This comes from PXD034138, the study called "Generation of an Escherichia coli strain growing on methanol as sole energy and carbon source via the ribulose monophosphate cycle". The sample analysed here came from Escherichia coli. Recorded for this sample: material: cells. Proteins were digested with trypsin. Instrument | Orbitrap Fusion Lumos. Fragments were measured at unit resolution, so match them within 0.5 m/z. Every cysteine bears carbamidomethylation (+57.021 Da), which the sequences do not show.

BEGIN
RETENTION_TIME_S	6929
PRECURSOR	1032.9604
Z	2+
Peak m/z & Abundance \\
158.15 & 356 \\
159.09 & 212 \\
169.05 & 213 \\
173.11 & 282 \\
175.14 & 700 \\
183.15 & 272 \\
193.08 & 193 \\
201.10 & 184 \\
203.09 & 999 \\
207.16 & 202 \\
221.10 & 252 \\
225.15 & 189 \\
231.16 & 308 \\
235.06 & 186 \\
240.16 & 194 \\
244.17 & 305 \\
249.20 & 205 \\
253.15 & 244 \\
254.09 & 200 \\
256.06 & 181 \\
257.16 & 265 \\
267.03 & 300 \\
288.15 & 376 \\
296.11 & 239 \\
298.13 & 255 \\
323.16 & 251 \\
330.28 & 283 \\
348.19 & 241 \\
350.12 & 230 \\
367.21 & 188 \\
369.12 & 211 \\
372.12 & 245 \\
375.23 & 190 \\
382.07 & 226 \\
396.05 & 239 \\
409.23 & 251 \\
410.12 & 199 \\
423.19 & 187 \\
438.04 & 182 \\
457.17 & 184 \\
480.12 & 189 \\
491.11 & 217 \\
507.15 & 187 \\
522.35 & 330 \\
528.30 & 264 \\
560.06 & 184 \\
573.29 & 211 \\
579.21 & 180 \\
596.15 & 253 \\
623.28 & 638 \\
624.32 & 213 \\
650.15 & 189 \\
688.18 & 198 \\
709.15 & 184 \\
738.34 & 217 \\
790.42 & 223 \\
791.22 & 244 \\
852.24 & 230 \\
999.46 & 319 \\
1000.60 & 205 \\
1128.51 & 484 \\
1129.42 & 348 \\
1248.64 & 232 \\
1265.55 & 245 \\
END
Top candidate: MVGYSFDHEFNDTFTVR [99%]
PTMs: none
Formula: C93H129N23O29S
Error: +0.7 ppm
From protein: Ferrichrome outer membrane transporter/phage receptor (fhuA, P06971)
Position in protein: 314-330
Peak labels:
175.14 → y1 +R
375.23 → y3 +TV
522.35 → y4 +F
623.28 → y5 +T
738.34 → y6 +D
999.46 → y8 +FN
1128.51 → y9 +E
1265.55 → y10 +H
231.16 → b2 +MV
288.15 → b3 +G
257.16 → y2-NH3
203.09 → a2
423.19 → a4
624.32 → y5 13C
1000.60 → y8 13C
1129.42 → y9 13C